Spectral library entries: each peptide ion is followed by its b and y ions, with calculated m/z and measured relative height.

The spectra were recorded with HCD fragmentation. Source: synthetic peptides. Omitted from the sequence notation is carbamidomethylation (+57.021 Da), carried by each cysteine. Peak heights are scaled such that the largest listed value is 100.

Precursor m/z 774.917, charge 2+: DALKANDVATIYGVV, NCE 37
118.086 / 22 y1+;
187.071 / 23 b2+;
217.155 / 27 y2+;
274.176 / 10 y3+;
300.155 / 20 b3+;
364.682 / 17 b7++;
414.217 / 30 b8++;
437.239 / 12 y4+;
449.735 / 12 b9++;
499.287 / 30 b5+;
500.259 / 29 b10++;
613.330 / 11 b6+;
728.357 / 100 b7+;
827.426 / 55 b8+;
898.463 / 62 b9+;
999.511 / 66 b10+;
1112.595 / 15 b11+

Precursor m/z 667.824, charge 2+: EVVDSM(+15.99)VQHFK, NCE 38
147.113 / 28 y1+;
229.118 / 100 b2+;
294.181 / 41 y2+;
403.205 / 3 y6++;
431.240 / 100 y3+;
446.721 / 14 y7++;
504.234 / 11 y8++;
553.769 / 5 y9++;
559.299 / 33 y4+;
658.367 / 31 y5+;
892.435 / 33 y7+;
1007.461 / 40 y8+;
1106.530 / 16 y9+

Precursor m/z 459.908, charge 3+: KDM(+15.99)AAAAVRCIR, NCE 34
175.119 / 35 y1+;
244.129 / 10 b2+;
267.123 / 2 b5++;
288.203 / 5 y2+;
302.671 / 1 y4++;
352.205 / 2 y5++;
387.724 / 5 y6++;
391.165 / 2 b3+;
423.242 / 12 y7++;
448.234 / 28 y3+;
458.761 / 37 y8++;
462.202 / 4 b4+;
465.745 / 2 b9++;
494.279 / 73 y9++;
533.239 / 4 b5+;
545.760 / 3 b10++;
567.797 / 52 y10++;
602.302 / 3 b11++;
604.276 / 6 b6+;
625.311 / 100 y11++;
675.313 / 4 b7+;
774.440 / 1 y6+;
845.477 / 1 y7+

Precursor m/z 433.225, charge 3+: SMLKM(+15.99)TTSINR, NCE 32
175.119 / 22 y1+;
219.080 / 24 b2+;
289.162 / 22 y2+;
332.164 / 4 b3+;
402.246 / 27 y3+;
483.755 / 15 y8++;
489.278 / 100 y4+;
540.298 / 7 y9++;
590.326 / 21 y5+;
607.294 / 1 b5+;
691.373 / 22 y6+;
708.342 / 2 b6+;
838.409 / 20 y7+

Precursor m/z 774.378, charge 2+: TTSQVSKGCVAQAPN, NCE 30
133.061 / 3 y1+;
203.103 / 3 b2+;
230.114 / 100 y2+;
301.151 / 18 y3+;
418.193 / 3 b4+;
429.209 / 1 y4+;
500.246 / 2 y5+;
516.251 / 1 y10++;
517.262 / 4 b5+;
524.758 / 1 b10++;
560.277 / 2 b11++;
604.294 / 2 b6+;
624.306 / 2 b12++;
659.825 / 4 b13++;
789.410 / 1 b8+;
944.462 / 1 y9+;
949.441 / 2 b9+;
1031.494 / 4 y10+;
1048.509 / 4 b10+;
1119.546 / 5 b11+;
1130.562 / 1 y11+;
1247.605 / 5 b12+;
1318.642 / 17 b13+;
1345.653 / 1 y13+

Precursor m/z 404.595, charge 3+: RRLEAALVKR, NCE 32
157.108 / 6 b2++;
175.119 / 100 y1+;
201.645 / 3 y3++;
213.650 / 2 b3++;
258.187 / 4 y4++;
278.172 / 17 b4++;
293.705 / 3 y5++;
303.214 / 11 y2+;
313.690 / 1 b5++;
329.224 / 2 y6++;
349.209 / 9 b6++;
402.282 / 25 y3+;
405.751 / 26 b7++;
455.285 / 12 b8++;
515.366 / 19 y4+;
519.333 / 31 b9++;
528.338 / 5 y9++;
586.404 / 13 y5+;
657.441 / 12 y6+;
697.410 / 3 b6+;
786.483 / 2 y7+;
810.494 / 4 b7+;
899.567 / 2 y8+;
909.563 / 3 b8+

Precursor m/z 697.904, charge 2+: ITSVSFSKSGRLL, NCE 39
132.102 / 6 y1+;
215.139 / 30 b2+;
245.186 / 3 y2+;
302.171 / 4 b3+;
337.221 / 4 y6++;
380.737 / 9 y7++;
454.272 / 8 y8++;
458.309 / 13 y4+;
488.271 / 3 b5+;
497.788 / 17 y9++;
545.341 / 46 y5+;
547.322 / 5 y10++;
590.838 / 7 y11++;
632.356 / 7 b12++;
641.362 / 12 y12++;
673.436 / 35 y6+;
760.468 / 69 y7+;
907.536 / 49 y8+;
994.568 / 100 y9+;
1093.636 / 17 y10+;
1180.668 / 48 y11+;
1281.716 / 19 y12+